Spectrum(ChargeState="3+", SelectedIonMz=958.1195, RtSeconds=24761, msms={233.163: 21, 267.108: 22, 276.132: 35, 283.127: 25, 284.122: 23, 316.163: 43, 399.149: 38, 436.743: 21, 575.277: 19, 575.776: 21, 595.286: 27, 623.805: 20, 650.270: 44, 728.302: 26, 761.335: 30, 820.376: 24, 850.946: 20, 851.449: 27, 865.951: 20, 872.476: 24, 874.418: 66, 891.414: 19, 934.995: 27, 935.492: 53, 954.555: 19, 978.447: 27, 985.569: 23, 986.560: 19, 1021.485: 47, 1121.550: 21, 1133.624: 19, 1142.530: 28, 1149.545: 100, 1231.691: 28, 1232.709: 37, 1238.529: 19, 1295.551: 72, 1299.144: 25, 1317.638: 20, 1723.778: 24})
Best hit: FRC[Carbamidomethyl]PEALFQPAFLGMESAGIHETTY, probability 0.99
Formula: C130H190N32O38S2
Calculated monoisotopic mass: 2871.3360 Da
Precursor mass error: +0.2 ppm
Intensity explained: 57%
Cleavages seen: 13 of 24
Protein match: Actin (actin, Q7YTV5)
Position in protein: 256-280
Peptide ends: one end was not made by the enzyme
Order not shown by the fragments: F1-A6, F12-L13, M15-E16, G19-I20, H21-T23, T24-Y25
Ion assignments: int(HE) at 267.108, int(FQ) at 276.132, y2 at 283.127, int(PAF) at 316.163, b9(2+) at 575.277, b9(2+)+i at 575.776, b10(2+) at 623.805, y5 at 650.270, b6 at 761.335, y7 at 820.376, b7 at 874.418, y8 at 891.414, y9 at 978.447, b8 at 1021.485, a9 at 1121.550, b9 at 1149.545, y11 at 1238.529, y12 at 1295.551, b11 at 1317.638, y16 at 1723.778

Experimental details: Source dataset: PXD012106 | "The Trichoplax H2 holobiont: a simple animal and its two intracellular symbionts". Origin (species): Trichoplax sp. H2. Sample details: material: whole animals. The peptides result from digestion with trypsin. MS/MS on Q Exactive, fragmentation by HCD.